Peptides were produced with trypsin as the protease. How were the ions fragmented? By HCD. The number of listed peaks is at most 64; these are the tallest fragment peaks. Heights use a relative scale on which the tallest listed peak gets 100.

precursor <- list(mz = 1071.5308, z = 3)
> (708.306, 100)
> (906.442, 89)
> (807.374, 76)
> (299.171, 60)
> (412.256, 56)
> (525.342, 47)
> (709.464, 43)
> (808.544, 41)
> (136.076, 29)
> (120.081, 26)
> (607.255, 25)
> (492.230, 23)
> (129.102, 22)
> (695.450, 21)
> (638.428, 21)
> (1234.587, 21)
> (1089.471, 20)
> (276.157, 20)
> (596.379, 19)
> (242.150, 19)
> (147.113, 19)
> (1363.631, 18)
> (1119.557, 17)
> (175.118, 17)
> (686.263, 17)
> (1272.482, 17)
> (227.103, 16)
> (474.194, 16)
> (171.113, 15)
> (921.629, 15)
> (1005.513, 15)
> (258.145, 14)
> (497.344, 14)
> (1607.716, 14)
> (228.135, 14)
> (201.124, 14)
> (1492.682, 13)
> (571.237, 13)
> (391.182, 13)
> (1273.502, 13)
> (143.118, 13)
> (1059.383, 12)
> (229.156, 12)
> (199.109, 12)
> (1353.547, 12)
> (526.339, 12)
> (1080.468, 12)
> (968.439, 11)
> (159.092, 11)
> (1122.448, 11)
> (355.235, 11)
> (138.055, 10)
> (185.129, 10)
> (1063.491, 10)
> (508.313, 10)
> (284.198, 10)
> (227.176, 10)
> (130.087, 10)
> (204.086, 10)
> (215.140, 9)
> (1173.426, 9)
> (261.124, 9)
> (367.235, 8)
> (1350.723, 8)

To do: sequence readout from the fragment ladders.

Precursor m/z = 1071.5308, charge = 3+, neutral mass = 3211.571 Da.

y ladder, starting at 19.018 for water plus a proton, read from the C-terminus:
y1 147.113: +128.095 = K
y2 276.157: +129.044 = E
y3 391.182: +115.025 = D
y4 492.230: +101.048 = T
y5 607.255: +115.025 = D
y6 708.306: +101.051 = T
y7 807.374: +99.068 = V
y8 906.442: +99.068 = V
y9 1005.513: +99.071 = V
y10 1119.557: +114.044 = N
y11 1234.587: +115.030 = D
y12 1363.631: +129.044 = E
y13 1492.682: +129.051 = E
y14 1607.716: +115.034 = D
Delta (MH+ - last y): 1604.86 = an unassigned stretch

In the b series, reading runs from the N-terminus and begins at a proton (1.007):
b2 171.113: +170.106 = a gap consistent with A + V, or G + L/I
b3 299.171: +128.058 = Q
b4 412.256: +113.085 = L/I
b5 525.342: +113.086 = L/I
b6 638.428: +113.086 = L/I
b7 709.464: +71.036 = A
b8 808.544: +99.080 = V
b9 921.629: +113.085 = L/I

Between the cleavages of b 921.629 and y 1607.716, by the precursor mass: 684.24 = an unassigned stretch

Partial sequence: <170.106>QLLLAVL<684.24>DEEDNVVVTDTDEK. Read L as L or I.

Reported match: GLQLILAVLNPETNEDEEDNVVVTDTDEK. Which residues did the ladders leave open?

The gap of 170.106 is GL, calculated 170.106.
The gap of 684.24 is NPETNE, calculated 684.271.
Its calculated mass is 3211.562 Da, and the precursor gives 3211.571.

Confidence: 99%
Peak labels:
129.10: y1-H2O
130.09: y1-NH3
143.12: a2
147.11: y1
171.11: b2
185.13: internal LA
199.11: internal PE-CO
201.12: internal VT
227.10: internal PE
227.18: internal LI
228.14: internal LN
242.15: internal LQ
258.15: y2-H2O
276.16: y2
284.20: internal LAV
299.17: b3
355.24: internal LQL
391.18: y3
412.26: b4
492.23: y4
497.34: a5
508.31: b5-NH3
525.34: b5
571.24: internal PETNE
607.26: y5
638.43: b6
686.26: internal PETNED
708.31: y6
709.46: b7
807.37: y7
808.54: b8
906.44: y8
921.63: b9
1005.51: y9
1080.47: y19-H2O(2+)
1089.47: y19(2+)
1119.56: y10
1234.59: y11
1363.63: y12
1492.68: y13
1607.72: y14